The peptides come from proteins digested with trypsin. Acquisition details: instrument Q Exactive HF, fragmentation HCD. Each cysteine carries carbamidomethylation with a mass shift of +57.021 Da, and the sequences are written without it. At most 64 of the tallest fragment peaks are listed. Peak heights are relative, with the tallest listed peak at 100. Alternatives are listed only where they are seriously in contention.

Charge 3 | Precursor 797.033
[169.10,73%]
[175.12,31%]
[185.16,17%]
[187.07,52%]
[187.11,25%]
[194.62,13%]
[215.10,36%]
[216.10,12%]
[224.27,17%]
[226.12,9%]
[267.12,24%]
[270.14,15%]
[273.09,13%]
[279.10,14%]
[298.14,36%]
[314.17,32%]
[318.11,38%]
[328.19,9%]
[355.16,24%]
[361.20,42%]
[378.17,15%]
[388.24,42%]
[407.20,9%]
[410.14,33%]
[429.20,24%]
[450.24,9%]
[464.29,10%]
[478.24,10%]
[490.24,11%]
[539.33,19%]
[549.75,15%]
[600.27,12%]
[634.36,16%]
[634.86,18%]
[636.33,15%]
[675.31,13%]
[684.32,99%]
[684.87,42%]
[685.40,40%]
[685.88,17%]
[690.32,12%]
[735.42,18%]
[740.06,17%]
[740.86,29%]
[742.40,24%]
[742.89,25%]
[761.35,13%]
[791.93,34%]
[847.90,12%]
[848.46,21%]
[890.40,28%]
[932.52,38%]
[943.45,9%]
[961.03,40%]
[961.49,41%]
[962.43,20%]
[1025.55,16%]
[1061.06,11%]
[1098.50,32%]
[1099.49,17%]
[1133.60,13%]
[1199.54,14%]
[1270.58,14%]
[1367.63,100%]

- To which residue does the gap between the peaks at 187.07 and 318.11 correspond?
  Difference 131.04, in line with methionine (M) (residue mass 131.04).

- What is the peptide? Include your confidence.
  1) GEMYDVVDIPATHAEAAEEWR, probability 0.99

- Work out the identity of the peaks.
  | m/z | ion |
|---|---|
| 1367.63 | y12 |
| 684.32 | y12^2 |
| 187.07 | b2 |
| 361.20 | y2 |
| 318.11 | b3 |
| 410.14 | MYD internal |
| 1098.50 | y9 |
| 314.17 | DVV internal |
| 175.12 | y1 |
| 740.86 | y13^2 |
| 890.40 | y7 |
| 429.20 | DVVD internal |
| 270.14 | PAT internal |
| 378.17 | YDV internal |
| 549.75 | y9^2 |
| 1199.54 | y10 |
| 1270.58 | y11 |
| 761.35 | y6 |
| 675.31 | y12-18^2 |
| 600.27 | y10^2 |
| 690.32 | y5 |
| 847.90 | y15^2 |
| 490.24 | y3 |
| 478.24 | PATHA internal |
| 407.20 | PATH internal |
| 328.19 | VDI internal |

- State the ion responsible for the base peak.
  The ion at m/z 1367.63 is y12, corresponding to the last 12 residues (PATHAEAAEEWR), charge 1+.

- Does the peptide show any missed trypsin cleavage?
  Zero.

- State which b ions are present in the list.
  b2 and b3.

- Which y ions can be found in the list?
  y1, y2, y3, y5, y6, y7, y9, y10, y11, y12, y13 and y15.